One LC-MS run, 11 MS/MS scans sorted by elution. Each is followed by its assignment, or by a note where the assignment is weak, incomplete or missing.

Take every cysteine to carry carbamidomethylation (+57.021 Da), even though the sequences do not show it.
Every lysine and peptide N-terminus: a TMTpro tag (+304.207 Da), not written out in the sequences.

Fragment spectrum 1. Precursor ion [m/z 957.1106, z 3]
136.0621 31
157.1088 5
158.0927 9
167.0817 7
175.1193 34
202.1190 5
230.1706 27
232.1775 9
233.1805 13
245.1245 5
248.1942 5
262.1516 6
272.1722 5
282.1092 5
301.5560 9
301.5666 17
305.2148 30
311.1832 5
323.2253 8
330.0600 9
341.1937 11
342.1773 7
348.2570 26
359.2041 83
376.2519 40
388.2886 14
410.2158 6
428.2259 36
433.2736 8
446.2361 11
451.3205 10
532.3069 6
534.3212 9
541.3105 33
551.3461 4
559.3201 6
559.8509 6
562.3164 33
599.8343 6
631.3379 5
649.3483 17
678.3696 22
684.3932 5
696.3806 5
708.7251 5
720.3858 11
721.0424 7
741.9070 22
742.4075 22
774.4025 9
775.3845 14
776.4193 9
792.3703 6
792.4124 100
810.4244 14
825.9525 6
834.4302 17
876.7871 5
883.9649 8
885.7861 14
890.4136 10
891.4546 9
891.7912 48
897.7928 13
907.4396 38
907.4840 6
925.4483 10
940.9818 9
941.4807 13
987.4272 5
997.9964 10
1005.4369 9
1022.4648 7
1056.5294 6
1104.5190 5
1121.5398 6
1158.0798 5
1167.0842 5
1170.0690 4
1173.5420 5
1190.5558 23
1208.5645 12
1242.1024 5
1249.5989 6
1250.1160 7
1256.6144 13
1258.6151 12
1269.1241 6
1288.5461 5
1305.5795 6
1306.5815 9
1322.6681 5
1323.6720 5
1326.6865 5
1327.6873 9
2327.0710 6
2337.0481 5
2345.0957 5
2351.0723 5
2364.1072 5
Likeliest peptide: AGESANTKDS[Phospho]VDDNHLS[Phospho]PSR via the M+1 peak
Confidence: 99%
Alternative assignments: none in contention
Monoisotopic mass: 2867.2985 Da
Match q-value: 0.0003
Taxon: Mus musculus
Observed mass: 2868.310 Da (M+1 peak)
Order taken from the database: T7-K8, S10-S17
What each peak is:
y1-H2O	157.1088
y1-NH3	158.0927
y1	175.1193
y2-NH3	245.1245
y2	262.1516
whole tag	305.2148
y3-H2O	341.1937
y3-NH3	342.1773
a1	348.2570
y3	359.2041
b1	376.2519
y4-H3PO4	428.2259
b2	433.2736
a3	534.3212
y5-H3PO4	541.3105
b3	562.3164
b4-H2O	631.3379
b4	649.3483
y6-H3PO4	678.3696
b8^2+	684.3932
b5	720.3858
b9^2+	741.9070
b9^2+ isotope	742.4075
b10-H3PO4^2+	776.4193
y7-H3PO4	792.4124
b11-H3PO4^2+	825.9525
b6	834.4302
y8-H3PO4	907.4396
b13-H3PO4^2+	940.9818
b13-H3PO4^2+ isotope	941.4807
b14-H3PO4^2+	997.9964
y9-H3PO4	1022.4648
y10-H3PO4	1121.5398

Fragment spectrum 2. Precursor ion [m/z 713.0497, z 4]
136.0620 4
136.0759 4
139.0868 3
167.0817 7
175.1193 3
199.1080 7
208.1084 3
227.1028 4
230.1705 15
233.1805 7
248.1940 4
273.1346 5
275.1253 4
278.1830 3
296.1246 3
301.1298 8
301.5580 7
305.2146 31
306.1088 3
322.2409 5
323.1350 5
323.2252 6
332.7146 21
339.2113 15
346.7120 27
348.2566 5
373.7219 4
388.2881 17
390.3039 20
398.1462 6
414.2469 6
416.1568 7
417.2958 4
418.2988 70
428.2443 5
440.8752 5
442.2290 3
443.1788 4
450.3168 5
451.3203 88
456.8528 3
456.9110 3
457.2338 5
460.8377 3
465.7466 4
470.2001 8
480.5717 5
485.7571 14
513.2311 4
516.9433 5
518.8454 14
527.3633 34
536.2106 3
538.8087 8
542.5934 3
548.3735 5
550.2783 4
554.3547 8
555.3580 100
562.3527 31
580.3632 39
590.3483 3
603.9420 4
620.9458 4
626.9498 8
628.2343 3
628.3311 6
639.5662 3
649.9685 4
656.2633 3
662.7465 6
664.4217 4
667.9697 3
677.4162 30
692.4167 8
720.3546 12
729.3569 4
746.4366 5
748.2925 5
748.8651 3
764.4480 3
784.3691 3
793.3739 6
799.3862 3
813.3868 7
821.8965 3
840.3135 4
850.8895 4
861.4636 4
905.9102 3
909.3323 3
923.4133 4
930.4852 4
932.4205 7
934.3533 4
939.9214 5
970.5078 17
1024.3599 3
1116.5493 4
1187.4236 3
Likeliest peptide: LHHYDERS[Phospho]DGES[Phospho]DS[Phospho]PEK
Confidence: 95%
Alternative assignments: none in contention
Monoisotopic mass: 2848.1641 Da
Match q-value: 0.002
Taxon: Mus musculus
Observed mass: 2848.170 Da
Order taken from the database: S8-D9, G10-S14
What each peak is:
Y immonium	136.0759
PE-CO internal	199.1080
PE internal	227.1028
HY-CO internal	273.1346
HH internal	275.1253
b2^2+	278.1830
HY internal	301.1298
whole tag	305.2146
y3^2+	339.2113
b3^2+	346.7120
y4-H3PO4^2+	373.7219
a1	390.3039
HYD internal	416.1568
b1	418.2988
b4^2+	428.2443
y1	451.3203
b5^2+	485.7571
b9^3+	513.2311
a2	527.3633
b6^2+	550.2783
b2	555.3580
y2-H2O	562.3527
y2	580.3632
b7^2+	628.3311
a3	664.4217
y3	677.4162
b3	692.4167
b9-H3PO4^2+	720.3546
y4-H3PO4	746.4366
b10-H3PO4^2+	748.8651
b11-H3PO4^2+	813.3868
y5-H3PO4	861.4636
b5	970.5078

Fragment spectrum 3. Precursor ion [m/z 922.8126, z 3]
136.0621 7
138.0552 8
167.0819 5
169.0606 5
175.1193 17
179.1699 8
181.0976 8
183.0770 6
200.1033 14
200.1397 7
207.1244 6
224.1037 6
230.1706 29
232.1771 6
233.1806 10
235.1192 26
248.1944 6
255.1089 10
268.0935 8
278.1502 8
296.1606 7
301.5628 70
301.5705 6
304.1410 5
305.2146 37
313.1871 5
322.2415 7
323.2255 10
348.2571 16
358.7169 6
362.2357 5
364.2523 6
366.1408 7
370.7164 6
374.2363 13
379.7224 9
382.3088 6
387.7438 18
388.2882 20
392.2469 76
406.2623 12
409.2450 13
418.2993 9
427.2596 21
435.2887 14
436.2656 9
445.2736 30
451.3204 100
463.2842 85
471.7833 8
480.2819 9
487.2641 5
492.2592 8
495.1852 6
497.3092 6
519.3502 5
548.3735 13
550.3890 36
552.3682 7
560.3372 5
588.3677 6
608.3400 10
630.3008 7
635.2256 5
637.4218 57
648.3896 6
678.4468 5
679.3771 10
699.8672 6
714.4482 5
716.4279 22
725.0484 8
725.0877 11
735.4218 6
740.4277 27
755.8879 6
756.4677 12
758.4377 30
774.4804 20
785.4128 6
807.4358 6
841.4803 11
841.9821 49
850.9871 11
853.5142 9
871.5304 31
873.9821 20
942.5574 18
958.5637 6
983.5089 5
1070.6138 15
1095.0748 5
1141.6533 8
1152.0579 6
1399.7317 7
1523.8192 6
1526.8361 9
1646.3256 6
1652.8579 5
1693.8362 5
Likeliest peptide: SAPPTLAQAQGS[Phospho]QGESPHSVK via the M+1 peak
Confidence: 85%
Alternative assignments: SAPPTLAQAQGSQGES[Phospho]PHSVK via the M+1 peak 15%
The peaks do not settle the modification site.
Monoisotopic mass: 2764.4042 Da
Taxon: Mus musculus
Observed mass: 2765.416 Da (M+1 peak)
Order taken from the database: P4-T5, L6-A7, Q10-E15
What each peak is for the leading candidate:
AQ internal	200.1033
PH-CO internal	207.1244
PH internal	235.1192
PPT-H2O internal	278.1502
PPT internal	296.1606
whole tag	305.2146
LAQ internal	313.1871
a1	364.2523
y4^2+	387.7438
b1	392.2469
PPTL internal	409.2450
a2	435.2887
y5^2+	436.2656
b2-H2O	445.2736
y1	451.3204
b2	463.2842
PPTLA internal	480.2819
y2	550.3890
b3	560.3372
PPTLAQ internal	608.3400
y3	637.4218
y11-H3PO4^2+	699.8672
b5-H2O	740.4277
y4-H2O	756.4677
b5	758.4377
y4	774.4804
b6-H2O	853.5142
b7	942.5574
y6	958.5637
b8	1070.6138
b9	1141.6533
b13-H3PO4	1523.8192

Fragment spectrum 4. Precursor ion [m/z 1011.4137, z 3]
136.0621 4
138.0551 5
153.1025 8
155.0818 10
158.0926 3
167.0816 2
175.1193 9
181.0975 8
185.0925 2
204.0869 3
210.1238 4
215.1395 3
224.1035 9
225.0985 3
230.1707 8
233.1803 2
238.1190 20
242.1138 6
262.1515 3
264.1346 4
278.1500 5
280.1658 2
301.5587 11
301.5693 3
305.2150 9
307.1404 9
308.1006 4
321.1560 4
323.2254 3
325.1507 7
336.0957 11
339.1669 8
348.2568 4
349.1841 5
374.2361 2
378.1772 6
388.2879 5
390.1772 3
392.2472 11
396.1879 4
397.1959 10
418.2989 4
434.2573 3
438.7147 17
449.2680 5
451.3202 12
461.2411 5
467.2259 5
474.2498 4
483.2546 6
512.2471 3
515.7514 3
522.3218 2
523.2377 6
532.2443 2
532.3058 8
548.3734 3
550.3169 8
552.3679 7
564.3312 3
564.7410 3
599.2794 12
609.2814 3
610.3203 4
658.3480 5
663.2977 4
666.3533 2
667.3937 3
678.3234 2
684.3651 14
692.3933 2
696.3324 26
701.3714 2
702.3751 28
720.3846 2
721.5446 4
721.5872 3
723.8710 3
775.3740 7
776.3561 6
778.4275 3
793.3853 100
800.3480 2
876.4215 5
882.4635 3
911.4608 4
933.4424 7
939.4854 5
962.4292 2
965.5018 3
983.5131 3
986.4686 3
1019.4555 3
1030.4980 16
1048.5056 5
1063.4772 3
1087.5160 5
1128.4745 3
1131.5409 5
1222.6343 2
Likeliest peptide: SGTST[Phospho]PT[Phospho]T[Phospho]PGSTAITPGT[Phospho]PPSYSSR
Confidence: 30%
Alternative assignments: SGTS[Phospho]T[Phospho]PTT[Phospho]PGSTAITPGT[Phospho]PPSYSSR 20%; SGTS[Phospho]TPT[Phospho]T[Phospho]PGSTAITPGT[Phospho]PPSYSSR 15%; SGTST[Phospho]PT[Phospho]TPGS[Phospho]TAITPGT[Phospho]PPSYSSR 5%
The peaks do not settle the modification site.
Observed mass: 3031.219 Da
What each peak is for the leading candidate:
PG internal	155.0818
y1-NH3	158.0926
PS-H2O internal	167.0816
y1	175.1193
PS internal	185.0925
IT internal	215.1395
PGS-H2O internal	224.1035
PGS internal	242.1138
y2	262.1515
whole tag	305.2150
T[Phospho]PG internal	336.0957
y3	349.1841
b1	392.2472
y7^2+	397.1959
y8-H3PO4^2+	438.7147
b2	449.2680
y9-H3PO4^2+	467.2259
y4	512.2471
y10-H3PO4^2+	515.7514
a3	522.3218
PPSYS internal	532.2443
b3-H2O	532.3058
b3	550.3169
y10^2+	564.7410
y5	599.2794
y12-NH3^2+	663.2977
y6-H2O	678.3234
y6	696.3324
b5-H3PO4	720.3846
y7-H2O	775.3740
y7-NH3	776.3561
y7	793.3853
b5-H2O	800.3480
y8-H3PO4	876.4215
y9-H3PO4	933.4424
y10-H3PO4	1030.4980
y10	1128.4745
y11-H3PO4	1131.5409

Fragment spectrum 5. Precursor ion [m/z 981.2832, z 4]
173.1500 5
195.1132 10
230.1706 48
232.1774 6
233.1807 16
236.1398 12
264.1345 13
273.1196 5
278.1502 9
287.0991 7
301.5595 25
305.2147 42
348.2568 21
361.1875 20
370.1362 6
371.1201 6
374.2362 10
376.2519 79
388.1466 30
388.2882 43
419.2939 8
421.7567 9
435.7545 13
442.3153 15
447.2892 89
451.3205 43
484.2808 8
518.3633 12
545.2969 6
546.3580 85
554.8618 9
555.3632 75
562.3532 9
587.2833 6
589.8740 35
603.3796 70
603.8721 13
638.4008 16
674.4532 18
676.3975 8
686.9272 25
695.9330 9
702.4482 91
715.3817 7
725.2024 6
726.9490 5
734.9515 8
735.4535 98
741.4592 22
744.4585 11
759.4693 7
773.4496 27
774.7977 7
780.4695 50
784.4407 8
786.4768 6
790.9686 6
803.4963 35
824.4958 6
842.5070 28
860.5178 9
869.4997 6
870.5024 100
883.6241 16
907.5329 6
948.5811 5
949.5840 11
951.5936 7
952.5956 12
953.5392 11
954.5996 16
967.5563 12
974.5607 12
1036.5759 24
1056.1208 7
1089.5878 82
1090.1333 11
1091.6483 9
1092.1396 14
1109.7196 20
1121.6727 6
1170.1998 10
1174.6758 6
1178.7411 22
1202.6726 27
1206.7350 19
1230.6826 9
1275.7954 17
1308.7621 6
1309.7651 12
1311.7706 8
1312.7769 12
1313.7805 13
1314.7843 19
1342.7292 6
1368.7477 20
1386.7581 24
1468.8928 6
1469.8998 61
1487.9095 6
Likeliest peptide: AAVGVTGNDITT[Phospho]PPNKEPPPS[Phospho]PEKK via the M+1 peak
Confidence: 85%
Alternative assignments: AAVGVTGNDIT[Phospho]TPPNKEPPPS[Phospho]PEKK via the M+1 peak 15%
The peaks do not settle the modification site.
Monoisotopic mass: 3920.0844 Da
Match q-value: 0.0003
Taxon: Mus musculus
Observed mass: 3921.104 Da (M+1 peak)
Order taken from the database: T11-E17, P18-S21, P22-E23
What each peak is for the leading candidate:
PP internal	195.1132
TGN internal	273.1196
GND internal	287.0991
whole tag	305.2147
a1	348.2568
b1	376.2519
TGND internal	388.1466
a2	419.2939
y2^2+	442.3153
b2	447.2892
y1	451.3205
a3	518.3633
b3	546.3580
y4^2+	555.3632
KE internal	562.3532
y5-H3PO4^2+	589.8740
b4	603.3796
y6-H3PO4^2+	638.4008
a5	674.4532
NKE internal	676.3975
y7-H3PO4^2+	686.9272
b5	702.4482
y8-H3PO4^2+	735.4535
PPNK internal	741.4592
PNKE internal	773.4496
y8^2+	784.4407
b6	803.4963
b7-H2O	842.5070
b7	860.5178
PPNKE internal	870.5024
y2	883.6241
PPNKEP internal	967.5563
b8	974.5607
b9	1089.5878
y4	1109.7196
y12-H3PO4^2+	1121.6727
y13-H3PO4^2+	1170.1998
a10	1174.6758
y5-H3PO4	1178.7411
b10	1202.6726
y6-H3PO4	1275.7954
b12-H3PO4	1386.7581
y8-H3PO4	1469.8998

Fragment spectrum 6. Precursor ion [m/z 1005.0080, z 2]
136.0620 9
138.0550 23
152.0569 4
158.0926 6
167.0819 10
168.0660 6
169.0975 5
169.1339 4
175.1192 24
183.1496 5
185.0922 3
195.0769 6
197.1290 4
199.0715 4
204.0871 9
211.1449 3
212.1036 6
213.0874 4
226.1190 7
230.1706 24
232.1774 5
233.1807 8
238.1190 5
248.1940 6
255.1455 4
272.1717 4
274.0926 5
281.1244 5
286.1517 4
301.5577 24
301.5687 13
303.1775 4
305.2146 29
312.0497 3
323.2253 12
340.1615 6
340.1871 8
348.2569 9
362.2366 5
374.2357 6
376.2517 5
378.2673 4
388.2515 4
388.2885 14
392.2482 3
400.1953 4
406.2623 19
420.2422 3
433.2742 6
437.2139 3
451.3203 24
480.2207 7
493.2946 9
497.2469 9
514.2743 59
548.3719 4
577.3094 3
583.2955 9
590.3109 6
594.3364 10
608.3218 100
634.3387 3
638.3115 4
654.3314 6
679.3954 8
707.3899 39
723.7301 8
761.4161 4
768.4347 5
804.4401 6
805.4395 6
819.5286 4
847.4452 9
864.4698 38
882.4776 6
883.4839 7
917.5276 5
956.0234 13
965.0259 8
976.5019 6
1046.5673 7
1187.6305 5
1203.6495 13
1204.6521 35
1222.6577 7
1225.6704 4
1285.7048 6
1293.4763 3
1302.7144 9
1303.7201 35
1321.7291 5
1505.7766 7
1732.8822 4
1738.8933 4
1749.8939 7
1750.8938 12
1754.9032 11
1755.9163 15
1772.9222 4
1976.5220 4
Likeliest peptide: TSDVPLEPLAS[Phospho]PNQR via the M+1 peak
Confidence: 99%
Alternative assignments: none in contention
Monoisotopic mass: 2006.9999 Da
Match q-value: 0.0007
Taxon: Mus musculus
Observed mass: 2008.001 Da (M+1 peak)
Order taken from the database: P8-S11, P12-N13
What each peak is:
y1-NH3	158.0926
y1	175.1192
y2-NH3	286.1517
y2	303.1775
whole tag	305.2146
PNQ internal	340.1615
PLE internal	340.1871
a1	378.2673
y3-NH3	400.1953
b1	406.2623
b2	493.2946
y4-NH3	497.2469
y4	514.2743
y5-H3PO4	583.2955
b3-H2O	590.3109
b3	608.3218
y6-H3PO4	654.3314
a4	679.3954
b4	707.3899
b5	804.4401
b5 isotope	805.4395
y8-H3PO4	864.4698
b6	917.5276
b7	1046.5673
y11-H3PO4	1203.6495
y11-H3PO4 isotope	1204.6521
y12-H3PO4	1302.7144
y12-H3PO4 isotope	1303.7201

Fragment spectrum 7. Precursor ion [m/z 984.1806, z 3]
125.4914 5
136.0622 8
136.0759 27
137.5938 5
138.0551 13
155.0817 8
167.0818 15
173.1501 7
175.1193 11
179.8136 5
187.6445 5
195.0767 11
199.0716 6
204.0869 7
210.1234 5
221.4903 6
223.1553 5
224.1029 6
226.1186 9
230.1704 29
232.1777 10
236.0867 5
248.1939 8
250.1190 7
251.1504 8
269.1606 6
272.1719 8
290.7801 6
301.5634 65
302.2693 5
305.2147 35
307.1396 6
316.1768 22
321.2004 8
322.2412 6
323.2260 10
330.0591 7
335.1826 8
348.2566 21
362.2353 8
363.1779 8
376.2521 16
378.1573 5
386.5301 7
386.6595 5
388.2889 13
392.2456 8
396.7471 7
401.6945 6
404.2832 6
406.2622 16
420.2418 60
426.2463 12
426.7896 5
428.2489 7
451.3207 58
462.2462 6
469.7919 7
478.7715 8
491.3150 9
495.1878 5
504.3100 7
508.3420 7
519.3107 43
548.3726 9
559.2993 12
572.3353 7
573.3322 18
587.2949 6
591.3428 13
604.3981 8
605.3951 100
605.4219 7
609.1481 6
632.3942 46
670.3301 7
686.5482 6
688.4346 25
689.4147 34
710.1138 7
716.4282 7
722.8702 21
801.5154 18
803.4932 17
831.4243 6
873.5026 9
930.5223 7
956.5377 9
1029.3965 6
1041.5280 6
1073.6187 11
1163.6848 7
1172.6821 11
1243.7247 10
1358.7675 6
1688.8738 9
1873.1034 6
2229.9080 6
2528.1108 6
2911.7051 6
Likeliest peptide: DVLGPSTVVANSDEPQHLT[Phospho]PGK via the M+1 peak
Confidence: 98%
Alternative assignments: none in contention
Monoisotopic mass: 2948.5142 Da
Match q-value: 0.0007
Taxon: Mus musculus
Observed mass: 2949.520 Da (M+1 peak)
Order taken from the database: P5-S6, T7-V8, N11-E14, P15-T19
What each peak is:
whole tag	305.2147
PQH internal	363.1779
a1	392.2456
b1	420.2418
y1	451.3207
y6-H3PO4^2+	469.7919
a2	491.3150
y2	508.3420
b2	519.3107
a3	604.3981
y3	605.3951
b3	632.3942
y4-H3PO4	688.4346
b4	689.4147
y5-H3PO4	801.5154
b6	873.5026
b7-H2O	956.5377
b8	1073.6187
y8-H3PO4	1163.6848
b9	1172.6821
b10	1243.7247
b14	1688.8738

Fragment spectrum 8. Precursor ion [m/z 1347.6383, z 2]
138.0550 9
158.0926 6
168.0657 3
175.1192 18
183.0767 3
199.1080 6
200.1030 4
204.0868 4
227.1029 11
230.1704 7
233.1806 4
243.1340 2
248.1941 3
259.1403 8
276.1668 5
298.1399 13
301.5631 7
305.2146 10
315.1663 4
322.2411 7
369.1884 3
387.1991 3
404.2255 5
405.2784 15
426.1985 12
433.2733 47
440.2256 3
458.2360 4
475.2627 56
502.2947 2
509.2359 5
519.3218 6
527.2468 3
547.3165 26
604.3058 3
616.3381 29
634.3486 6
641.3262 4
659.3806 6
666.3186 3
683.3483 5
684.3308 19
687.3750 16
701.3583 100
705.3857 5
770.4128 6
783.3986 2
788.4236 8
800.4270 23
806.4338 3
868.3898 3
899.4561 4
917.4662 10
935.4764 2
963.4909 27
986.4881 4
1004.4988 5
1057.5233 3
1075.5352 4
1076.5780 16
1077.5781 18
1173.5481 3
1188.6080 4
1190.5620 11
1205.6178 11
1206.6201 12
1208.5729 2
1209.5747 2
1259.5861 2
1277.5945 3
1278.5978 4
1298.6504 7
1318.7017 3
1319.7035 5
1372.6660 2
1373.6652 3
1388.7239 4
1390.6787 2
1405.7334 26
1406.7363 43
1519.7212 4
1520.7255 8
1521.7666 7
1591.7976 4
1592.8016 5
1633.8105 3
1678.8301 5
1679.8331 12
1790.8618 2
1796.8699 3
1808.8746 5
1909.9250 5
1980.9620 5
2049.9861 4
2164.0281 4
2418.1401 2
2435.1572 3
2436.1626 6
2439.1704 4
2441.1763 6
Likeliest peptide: QNSATES[Phospho]ADSIEIYVPEAQTR via the M+1 peak
Confidence: 65%
Alternative assignments: QNSAT[Phospho]ESADSIEIYVPEAQTR via the M+1 peak 30%
The peaks do not settle the modification site.
Taxon: Mus musculus
Observed mass: 2693.262 Da (M+1 peak)
What each peak is for the leading candidate:
y1-NH3	158.0926
y1	175.1192
PE-CO internal	199.1080
AQ internal	200.1030
PE internal	227.1029
IE internal	243.1340
y2-NH3	259.1403
y2	276.1668
PEA internal	298.1399
whole tag	305.2146
y3-NH3	387.1991
y3	404.2255
a1	405.2784
PEAQ internal	426.1985
b1	433.2733
y4-NH3	458.2360
y4	475.2627
a2	519.3218
PEAQT internal	527.2468
b2	547.3165
y5	604.3058
b3-H2O	616.3381
b3	634.3486
y6-H2O	683.3483
y6-NH3	684.3308
b4-H2O	687.3750
y6	701.3583
b4	705.3857
y7-NH3	783.3986
b5-H2O	788.4236
y7	800.4270
b5	806.4338
b6-H2O	917.4662
b6	935.4764
y8	963.4909
b7-H3PO4	1004.4988
b8-H3PO4	1075.5352
y9	1076.5780
y9 isotope	1077.5781
b9-H3PO4	1190.5620
y10	1205.6178
y10 isotope	1206.6201
b10-H3PO4	1277.5945
b10-H3PO4 isotope	1278.5978
y11	1318.7017
y11 isotope	1319.7035
b11-H3PO4	1390.6787
y12	1405.7334
y12 isotope	1406.7363
b12-H3PO4	1519.7212
b12-H3PO4 isotope	1520.7255
y14	1591.7976
y14 isotope	1592.8016

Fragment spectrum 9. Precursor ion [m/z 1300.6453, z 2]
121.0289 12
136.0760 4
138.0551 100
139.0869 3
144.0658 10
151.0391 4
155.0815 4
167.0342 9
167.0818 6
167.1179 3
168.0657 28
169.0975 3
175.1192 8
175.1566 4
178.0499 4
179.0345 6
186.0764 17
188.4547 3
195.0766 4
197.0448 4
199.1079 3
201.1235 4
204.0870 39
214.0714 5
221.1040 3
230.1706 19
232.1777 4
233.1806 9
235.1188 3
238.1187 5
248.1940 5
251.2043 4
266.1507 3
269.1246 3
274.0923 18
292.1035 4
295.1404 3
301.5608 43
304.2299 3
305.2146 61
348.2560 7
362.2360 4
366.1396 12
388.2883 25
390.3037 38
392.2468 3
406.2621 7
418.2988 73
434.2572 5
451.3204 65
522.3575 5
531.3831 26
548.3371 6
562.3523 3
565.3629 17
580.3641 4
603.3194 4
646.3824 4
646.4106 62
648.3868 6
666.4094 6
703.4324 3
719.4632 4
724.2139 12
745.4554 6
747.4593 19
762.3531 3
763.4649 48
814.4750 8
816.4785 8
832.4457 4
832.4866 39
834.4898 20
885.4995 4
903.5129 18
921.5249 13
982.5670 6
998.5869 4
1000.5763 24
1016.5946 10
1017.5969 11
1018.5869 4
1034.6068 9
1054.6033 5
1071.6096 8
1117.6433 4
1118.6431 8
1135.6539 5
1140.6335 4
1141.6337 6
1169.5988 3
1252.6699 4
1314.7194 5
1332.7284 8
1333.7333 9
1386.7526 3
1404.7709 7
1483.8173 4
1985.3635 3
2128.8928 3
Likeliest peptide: ILDTSSLTQ[Deamidated]S[Phospho]APAS[Phospho]PTNK
Confidence: 60%
Alternative assignments: ILDTSSLTQS[Phospho]APAS[Phospho]PTNK via the M+1 peak 30%
A deamidated peptide is hard to tell from a heavier isotope of the unmodified one.
Taxon: Mus musculus
Observed mass: 2599.276 Da
What each peak is for the leading candidate:
AP internal	169.0975
PT internal	199.1079
SL internal	201.1235
whole tag	305.2146
a1	390.3037
b1	418.2988
y1	451.3204
b2	531.3831
y2-NH3	548.3371
y2	565.3629
b3	646.4106
y3	666.4094
a4	719.4632
y4-H2O	745.4554
b4	747.4593
y4	763.4649
b5-H2O	816.4785
y5-H3PO4	832.4866
b5	834.4898
b6-H2O	903.5129
b6	921.5249
y7-H3PO4	1000.5763
b7-H2O	1016.5946
b7-H2O isotope	1017.5969
b7	1034.6068
y8-H3PO4	1071.6096
b8-H2O	1117.6433
b8	1135.6539
y8	1169.5988

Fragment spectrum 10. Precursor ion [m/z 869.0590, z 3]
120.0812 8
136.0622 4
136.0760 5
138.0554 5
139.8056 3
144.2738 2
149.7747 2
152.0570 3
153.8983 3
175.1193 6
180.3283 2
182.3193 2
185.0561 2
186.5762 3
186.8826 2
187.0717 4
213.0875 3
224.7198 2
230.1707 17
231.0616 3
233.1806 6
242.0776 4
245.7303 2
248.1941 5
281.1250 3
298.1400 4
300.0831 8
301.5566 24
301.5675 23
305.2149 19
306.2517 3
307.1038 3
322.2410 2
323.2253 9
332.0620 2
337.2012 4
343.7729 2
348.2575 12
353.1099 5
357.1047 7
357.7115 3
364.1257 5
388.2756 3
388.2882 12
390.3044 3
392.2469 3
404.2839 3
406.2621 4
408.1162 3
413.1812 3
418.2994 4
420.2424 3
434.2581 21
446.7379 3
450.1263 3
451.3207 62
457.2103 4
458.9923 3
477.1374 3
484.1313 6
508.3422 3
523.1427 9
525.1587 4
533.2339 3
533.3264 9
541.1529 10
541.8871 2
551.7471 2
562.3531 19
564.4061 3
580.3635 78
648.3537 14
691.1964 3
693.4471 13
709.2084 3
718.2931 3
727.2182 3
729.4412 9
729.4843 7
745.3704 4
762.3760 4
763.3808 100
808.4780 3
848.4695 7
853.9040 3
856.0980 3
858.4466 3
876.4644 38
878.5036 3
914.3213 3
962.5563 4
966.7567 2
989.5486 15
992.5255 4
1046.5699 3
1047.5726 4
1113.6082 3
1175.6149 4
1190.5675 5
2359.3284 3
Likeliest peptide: EVDDILGEGS[Phospho]DDS[Phospho]DIEK via the M+1 peak
Confidence: 99%
Alternative assignments: none in contention
Monoisotopic mass: 2603.1426 Da
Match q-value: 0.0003
Taxon: Mus musculus
Observed mass: 2604.155 Da (M+1 peak)
Order taken from the database: G9-S13
What each peak is:
GE internal	187.0717
DD internal	231.0616
whole tag	305.2149
a1	406.2621
b1	434.2581
y1	451.3207
S[Phospho]DIE internal	525.1587
b2	533.3264
y2-H2O	562.3531
y2	580.3635
b3	648.3537
y3	693.4471
b4-H2O	745.3704
b4	763.3808
y4	808.4780
a5	848.4695
b5-H2O	858.4466
b5	876.4644
b6	989.5486
y6-H3PO4	992.5255
b7	1046.5699
b7 isotope	1047.5726
b8	1175.6149

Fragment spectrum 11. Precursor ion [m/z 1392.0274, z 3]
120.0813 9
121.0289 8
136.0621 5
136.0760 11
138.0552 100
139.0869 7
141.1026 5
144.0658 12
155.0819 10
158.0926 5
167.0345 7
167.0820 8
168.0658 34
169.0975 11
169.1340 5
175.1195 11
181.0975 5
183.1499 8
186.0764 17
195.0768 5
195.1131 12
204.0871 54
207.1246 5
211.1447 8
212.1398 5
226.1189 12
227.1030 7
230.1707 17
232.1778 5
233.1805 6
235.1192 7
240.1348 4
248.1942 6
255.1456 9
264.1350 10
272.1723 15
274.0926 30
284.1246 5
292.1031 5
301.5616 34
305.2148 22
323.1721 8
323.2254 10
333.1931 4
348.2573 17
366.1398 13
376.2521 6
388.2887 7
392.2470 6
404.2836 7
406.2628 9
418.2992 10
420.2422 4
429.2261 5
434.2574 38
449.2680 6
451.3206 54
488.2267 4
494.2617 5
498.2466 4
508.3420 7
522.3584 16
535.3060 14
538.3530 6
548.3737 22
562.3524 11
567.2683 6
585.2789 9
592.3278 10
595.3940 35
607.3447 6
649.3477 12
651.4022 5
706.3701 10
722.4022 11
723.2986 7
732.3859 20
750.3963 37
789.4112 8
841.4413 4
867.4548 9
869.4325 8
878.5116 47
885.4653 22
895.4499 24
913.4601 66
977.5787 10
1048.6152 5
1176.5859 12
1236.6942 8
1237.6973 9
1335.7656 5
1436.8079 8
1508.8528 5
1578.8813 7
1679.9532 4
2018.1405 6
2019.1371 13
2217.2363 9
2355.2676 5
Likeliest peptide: ETGGTYPPS[Phospho]PPPHSS[Phospho]PTPAATVAATVSTAVPGEPLLPR via the M+2 peak
Confidence: 40%
Alternative assignments: ETGGTYPPS[Phospho]PPPHSSPT[Phospho]PAATVAATVSTAVPGEPLLPR via the M+2 peak 20%; ETGGTYPPS[Phospho]PPPHS[Phospho]SPTPAATVAATVSTAVPGEPLLPR via the M+2 peak 10%; ETGGTYPPSPPPHSS[Phospho]PT[Phospho]PAATVAATVSTAVPGEPLLPR via the M+2 peak 5%
The peaks do not settle the modification site.
Observed mass: 4173.060 Da (M+2 peak)
What each peak is for the leading candidate:
Y immonium	136.0760
y1-NH3	158.0926
y1	175.1195
PAA internal	240.1348
y2-NH3	255.1456
y2	272.1723
PGE internal	284.1246
whole tag	305.2148
a1	406.2628
PPPH internal	429.2261
b1	434.2574
PGEPL internal	494.2617
b2	535.3060
b3	592.3278
y5	595.3940
PGEPLL internal	607.3447
b4	649.3477
a5	722.4022
b5-H2O	732.3859
b5	750.3963
y8	878.5116
a6	885.4653
b6-H2O	895.4499
b6	913.4601
y9	977.5787
y10	1048.6152
b9-H3PO4	1176.5859
y12	1236.6942
y12 isotope	1237.6973
y13	1335.7656
y14	1436.8079
y16	1578.8813
y21	2018.1405
y21 isotope	2019.1371

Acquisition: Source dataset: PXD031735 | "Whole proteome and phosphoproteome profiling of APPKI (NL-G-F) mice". Taxonomy: Mus musculus. Brain proteome and phosphoproteome of APP knock-in (NL-G-F) mice were profiled with TMT labelling and compared with wild type controls to understand molecular changes in amyloid pathology. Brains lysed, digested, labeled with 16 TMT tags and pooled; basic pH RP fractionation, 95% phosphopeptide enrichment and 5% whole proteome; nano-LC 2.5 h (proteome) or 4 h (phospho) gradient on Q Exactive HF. Digest: trypsin. The fragmentation method was HCD, and the measurements were made on Q Exactive HF.